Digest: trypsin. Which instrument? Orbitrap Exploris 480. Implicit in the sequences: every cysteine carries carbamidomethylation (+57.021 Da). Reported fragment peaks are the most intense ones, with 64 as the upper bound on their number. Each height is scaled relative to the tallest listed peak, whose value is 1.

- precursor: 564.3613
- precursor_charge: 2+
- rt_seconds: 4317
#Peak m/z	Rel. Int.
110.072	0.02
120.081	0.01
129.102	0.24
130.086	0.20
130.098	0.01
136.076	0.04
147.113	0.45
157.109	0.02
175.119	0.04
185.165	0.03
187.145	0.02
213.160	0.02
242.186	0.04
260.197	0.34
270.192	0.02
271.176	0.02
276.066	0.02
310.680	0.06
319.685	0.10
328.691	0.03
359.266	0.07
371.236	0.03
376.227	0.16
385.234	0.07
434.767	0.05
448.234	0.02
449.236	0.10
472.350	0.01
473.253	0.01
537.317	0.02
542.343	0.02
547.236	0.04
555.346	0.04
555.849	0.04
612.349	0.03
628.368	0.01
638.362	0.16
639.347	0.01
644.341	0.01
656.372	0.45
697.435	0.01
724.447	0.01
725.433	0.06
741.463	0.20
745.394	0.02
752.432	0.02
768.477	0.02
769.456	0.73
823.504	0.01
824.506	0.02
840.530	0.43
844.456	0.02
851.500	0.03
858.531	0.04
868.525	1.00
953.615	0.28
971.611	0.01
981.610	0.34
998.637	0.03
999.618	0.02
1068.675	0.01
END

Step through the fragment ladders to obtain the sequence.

Precursor at m/z 564.3613 and 2+, hence neutral mass 1126.708 Da.

y-ion ladder, read starting at the C-terminus, from H2O plus a proton (19.018):
y1 147.113: +128.095 = K
y2 260.197: +113.084 = L/I
y3 359.266: +99.069 = V
y4 472.350: +113.084 = L/I
y? 858.531: +386.181 = a stretch of undetermined residues
y? 971.611: +113.080 = L/I
Gap from the last y ion to MH+: 156.10 = R

Stepping through the b ions from the N-terminus, beginning from a proton (1.007):
b2 270.192: +269.185 = maybe L/I + R; order not shown
b? 656.372: +386.180 = a stretch of undetermined residues
b? 769.456: +113.084 = L/I
b? 868.525: +99.069 = V
b? 981.610: +113.085 = L/I
Going from the last b ion to the whole peptide (MH+ minus water): 128.09 = K

Sequence with mass gaps: RL<gap 386.180>LVLK. Leu and Ile weigh the same, so both are written L.

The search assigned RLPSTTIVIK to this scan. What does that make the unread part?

386.180 Da is PSTT, whose residues add up to 386.180.
The whole peptide comes to 1126.707 Da, against 1126.708 measured.

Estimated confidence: 99%
Assigned peaks:
129.102: y1-H2O
130.086: y1-NH3
147.113: y1
185.165: IV-CO internal
213.160: IV internal
242.186: y2-H2O
260.197: y2
270.192: b2
319.685: b6-H2O^2+
328.691: b6^2+
359.266: y3
376.227: b7-H2O^2+
385.234: b7^2+
434.767: b8^2+
472.350: y4
537.317: b5-H2O
555.849: prec-NH3^2+
638.362: b6-H2O
639.347: b6-NH3
656.372: b6
741.463: a7
752.432: b7-NH3
769.456: b7
840.530: a8
851.500: b8-NH3
858.531: y8
868.525: b8
953.615: a9
971.611: y9
981.610: b9